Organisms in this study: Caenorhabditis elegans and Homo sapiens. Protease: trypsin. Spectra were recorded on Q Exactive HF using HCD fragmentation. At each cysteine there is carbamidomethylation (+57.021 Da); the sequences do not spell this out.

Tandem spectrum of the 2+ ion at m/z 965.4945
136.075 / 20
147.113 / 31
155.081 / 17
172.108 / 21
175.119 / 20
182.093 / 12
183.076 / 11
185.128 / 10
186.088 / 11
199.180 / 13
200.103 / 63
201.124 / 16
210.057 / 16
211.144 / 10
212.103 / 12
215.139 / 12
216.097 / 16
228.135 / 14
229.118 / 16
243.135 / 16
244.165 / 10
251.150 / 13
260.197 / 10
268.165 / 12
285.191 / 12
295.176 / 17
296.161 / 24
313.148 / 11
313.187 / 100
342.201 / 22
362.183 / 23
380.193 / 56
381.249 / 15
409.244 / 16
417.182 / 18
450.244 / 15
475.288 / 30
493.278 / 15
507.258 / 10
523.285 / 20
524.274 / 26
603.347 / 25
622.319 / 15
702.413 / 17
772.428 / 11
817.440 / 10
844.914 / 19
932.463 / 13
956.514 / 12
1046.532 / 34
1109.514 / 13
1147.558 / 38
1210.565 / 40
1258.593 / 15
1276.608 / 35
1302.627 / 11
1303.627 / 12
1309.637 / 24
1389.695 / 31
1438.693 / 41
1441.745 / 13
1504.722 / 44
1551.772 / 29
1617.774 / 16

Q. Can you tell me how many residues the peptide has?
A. 17 amino acid residues.

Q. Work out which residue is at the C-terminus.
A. Lysine, symbol K.

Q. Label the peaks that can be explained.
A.
ion	m/z
y1	147.113
y2	260.197
y4	475.288
y5	603.347
y6	702.413
y7	817.440
y8	932.463
y10	1147.558
y11	1276.608
y12	1389.695
y13	1504.722
y14	1617.774
b2	200.103
b3	313.187
y11-H2O	1258.593
b2-H2O	182.093
b2-NH3	183.076
b3-H2O	295.176
b3-NH3	296.161
b4-NH3	409.244
b5-H2O	523.285
b5-NH3	524.274
b11-H2O	1210.565
b12-H2O	1309.637
a2	172.108
a3	285.191
AL internal	185.128
ID-CO internal	201.124
LE-CO internal	215.139
TN internal	216.097
VQ internal	228.135
ID internal	229.118
LE internal	243.135
LID internal	342.201

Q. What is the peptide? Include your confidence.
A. QALIDLETNDDVQSQLK, probability 0.99

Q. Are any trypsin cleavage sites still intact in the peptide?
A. Missed cleavages: none.

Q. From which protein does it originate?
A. Small ribosomal subunit protein eS7 (rps-7, Q23312, Caenorhabditis elegans), residues 25 to 41.